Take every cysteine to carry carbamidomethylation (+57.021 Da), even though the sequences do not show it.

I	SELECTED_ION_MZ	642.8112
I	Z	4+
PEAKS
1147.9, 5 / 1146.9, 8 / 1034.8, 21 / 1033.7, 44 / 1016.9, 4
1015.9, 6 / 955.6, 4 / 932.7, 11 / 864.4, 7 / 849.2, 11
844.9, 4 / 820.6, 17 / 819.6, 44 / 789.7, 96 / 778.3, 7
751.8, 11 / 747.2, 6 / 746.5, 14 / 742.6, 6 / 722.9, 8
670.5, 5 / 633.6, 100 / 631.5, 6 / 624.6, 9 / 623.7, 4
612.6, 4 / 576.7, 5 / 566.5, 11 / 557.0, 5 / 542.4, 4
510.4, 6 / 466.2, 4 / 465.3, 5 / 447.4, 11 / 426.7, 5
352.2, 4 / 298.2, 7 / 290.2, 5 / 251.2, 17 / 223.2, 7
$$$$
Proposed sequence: unassigned
Measured neutral mass: 2567.216 Da

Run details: The sample was prepared from Staphylococcus aureus subsp. aureus str. Newman. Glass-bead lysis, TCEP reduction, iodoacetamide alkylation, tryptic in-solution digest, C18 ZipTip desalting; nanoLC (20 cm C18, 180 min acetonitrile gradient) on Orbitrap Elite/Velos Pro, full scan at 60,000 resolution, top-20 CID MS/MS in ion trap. Recorded for this sample: strain: Newman; material: cells; medium: chemically defined medium without methionine; treatment: methionine addition after methionine deprivation; dose: 10 mM methionine. Digested with trypsin. Low-resolution MS/MS; allow 0.5 m/z on fragment masses.